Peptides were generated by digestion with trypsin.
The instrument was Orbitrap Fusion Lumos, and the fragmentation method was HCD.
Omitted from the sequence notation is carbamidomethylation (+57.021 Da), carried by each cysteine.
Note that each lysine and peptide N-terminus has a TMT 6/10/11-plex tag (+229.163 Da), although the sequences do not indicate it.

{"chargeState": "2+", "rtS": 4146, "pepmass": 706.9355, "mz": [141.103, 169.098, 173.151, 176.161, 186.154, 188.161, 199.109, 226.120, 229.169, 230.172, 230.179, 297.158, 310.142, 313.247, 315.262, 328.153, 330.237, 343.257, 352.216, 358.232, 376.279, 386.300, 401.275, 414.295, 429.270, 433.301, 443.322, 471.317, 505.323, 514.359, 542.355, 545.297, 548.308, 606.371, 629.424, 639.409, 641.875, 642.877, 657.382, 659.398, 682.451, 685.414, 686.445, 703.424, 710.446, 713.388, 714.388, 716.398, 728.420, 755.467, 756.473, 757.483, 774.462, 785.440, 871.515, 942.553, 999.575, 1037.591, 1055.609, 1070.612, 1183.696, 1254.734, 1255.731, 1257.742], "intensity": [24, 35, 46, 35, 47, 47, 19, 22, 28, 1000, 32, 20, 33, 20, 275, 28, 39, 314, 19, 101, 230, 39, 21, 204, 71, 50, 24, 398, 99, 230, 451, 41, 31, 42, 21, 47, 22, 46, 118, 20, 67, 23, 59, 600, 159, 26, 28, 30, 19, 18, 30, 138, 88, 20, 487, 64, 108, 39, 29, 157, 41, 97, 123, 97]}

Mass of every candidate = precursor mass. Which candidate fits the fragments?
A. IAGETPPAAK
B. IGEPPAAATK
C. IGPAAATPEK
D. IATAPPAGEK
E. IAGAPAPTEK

Choose E, IAGAPAPTEK. Matched b and y ions by option: 8 for A, 4 for B, 9 for C, 7 for D and 16 for E.

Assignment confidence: 99%
Labelled peaks:
tag ion 230.17
y4+ 703.42
y6+ 871.52
b4+ 542.36
b3+ 471.32
b1+ 343.26
a1+ 315.26
y1+ 376.28
a4+ 514.36
b2+ 414.30
b6+ 710.45
y9+ 1070.61
y8+ 999.58
y2+ 505.32
y5+ 774.46
a6+ 682.45
y7+ 942.55
b5+ 639.41
y3+ 606.37
b9+ 1037.59
a2+ 386.30
int(AP) 169.10
int(PTE-H2O) 310.14
int(PTE) 328.15
int(AP-CO) 141.10
a3+ 443.32
y4-H2O+ 685.41
int(GAP) 226.12
int(AGAP) 297.16
int(PT) 199.11